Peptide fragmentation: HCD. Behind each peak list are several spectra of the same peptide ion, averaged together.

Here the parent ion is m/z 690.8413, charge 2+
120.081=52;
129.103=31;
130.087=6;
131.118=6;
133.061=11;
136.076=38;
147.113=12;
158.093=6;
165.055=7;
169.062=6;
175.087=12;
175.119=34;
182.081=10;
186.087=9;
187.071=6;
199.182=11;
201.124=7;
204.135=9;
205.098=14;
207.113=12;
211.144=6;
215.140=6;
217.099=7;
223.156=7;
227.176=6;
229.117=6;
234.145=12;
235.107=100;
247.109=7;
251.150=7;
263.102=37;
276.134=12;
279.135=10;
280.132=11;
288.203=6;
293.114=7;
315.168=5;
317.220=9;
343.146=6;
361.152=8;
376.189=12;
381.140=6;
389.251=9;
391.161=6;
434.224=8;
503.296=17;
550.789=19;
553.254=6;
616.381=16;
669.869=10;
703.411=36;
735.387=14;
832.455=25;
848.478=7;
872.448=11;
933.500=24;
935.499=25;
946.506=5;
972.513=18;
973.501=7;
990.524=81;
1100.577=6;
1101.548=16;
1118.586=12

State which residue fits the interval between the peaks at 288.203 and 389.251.
Gap 101.048: threonine (T), residue mass 101.048.

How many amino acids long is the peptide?
It has 12 residues.

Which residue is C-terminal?
R, arginine.

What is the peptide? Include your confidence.
DFQGTESLNTLR 0.99

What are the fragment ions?
235.107 -> a2, 990.524 -> y9, 120.081 -> F immonium, 263.102 -> b2, 703.411 -> y6, 175.119 -> y1, 832.455 -> y7, 933.500 -> y8, 550.789 -> y10-H2O++, 972.513 -> y9-H2O, 503.296 -> y4, 1101.548 -> y10-NH3, 616.381 -> y5, 276.134 -> int FQ, 1118.586 -> y10, 389.251 -> y3, 186.087 -> int QG, 201.124 -> int SL, 973.501 -> y9-NH3, 391.161 -> b3, 215.140 -> int TL, 158.093 -> y1-NH3, 1100.577 -> y10-H2O, 288.203 -> y2, 315.168 -> int SLN